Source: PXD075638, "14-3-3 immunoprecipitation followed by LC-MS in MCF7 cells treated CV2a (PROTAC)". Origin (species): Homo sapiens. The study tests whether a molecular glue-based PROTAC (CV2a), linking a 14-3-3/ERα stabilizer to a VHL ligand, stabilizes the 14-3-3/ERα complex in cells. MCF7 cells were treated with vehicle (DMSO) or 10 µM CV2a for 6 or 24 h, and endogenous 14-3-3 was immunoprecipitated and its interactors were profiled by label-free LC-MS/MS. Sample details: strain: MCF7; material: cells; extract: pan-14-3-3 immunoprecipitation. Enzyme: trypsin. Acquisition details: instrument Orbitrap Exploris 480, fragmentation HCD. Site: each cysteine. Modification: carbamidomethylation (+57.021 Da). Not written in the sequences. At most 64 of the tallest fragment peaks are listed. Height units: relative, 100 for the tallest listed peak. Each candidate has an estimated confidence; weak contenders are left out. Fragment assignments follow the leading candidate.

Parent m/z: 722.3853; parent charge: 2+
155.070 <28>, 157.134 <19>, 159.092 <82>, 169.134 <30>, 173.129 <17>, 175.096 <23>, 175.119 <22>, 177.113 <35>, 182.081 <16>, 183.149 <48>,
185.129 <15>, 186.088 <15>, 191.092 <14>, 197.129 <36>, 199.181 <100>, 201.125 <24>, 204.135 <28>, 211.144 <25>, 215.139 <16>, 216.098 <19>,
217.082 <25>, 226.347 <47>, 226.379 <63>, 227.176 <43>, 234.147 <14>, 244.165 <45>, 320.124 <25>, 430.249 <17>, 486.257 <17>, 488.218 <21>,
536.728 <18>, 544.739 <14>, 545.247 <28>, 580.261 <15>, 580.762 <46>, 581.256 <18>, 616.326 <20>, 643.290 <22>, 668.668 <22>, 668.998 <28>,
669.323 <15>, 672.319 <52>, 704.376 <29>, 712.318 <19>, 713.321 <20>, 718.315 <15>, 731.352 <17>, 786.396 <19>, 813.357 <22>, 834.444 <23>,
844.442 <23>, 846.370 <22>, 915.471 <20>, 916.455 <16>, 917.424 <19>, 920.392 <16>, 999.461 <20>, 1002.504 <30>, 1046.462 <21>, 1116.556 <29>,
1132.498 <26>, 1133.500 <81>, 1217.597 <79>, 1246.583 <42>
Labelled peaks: 159.092: imm(W) | 199.181: a2 | 227.176: b2 | 244.165: y2 | 430.249: y3 | 616.326: y4 | 731.352: y5 | 844.442: y6 | 915.471: y7 | 1002.504: y8 | 1116.556: y9 | 1217.597: y10
Top candidate: IITNSALDWWPK
ID confidence: 0.99
Mods: none; Elemental formula: C69H102N16O18; Calculated monoisotopic mass: 1442.7558 Da; Precursor mass error: +0.2 ppm; Matched intensity: 28%; Bond coverage: 9 of 11; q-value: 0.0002; Species: Homo sapiens; Measured neutral mass: 1442.756 Da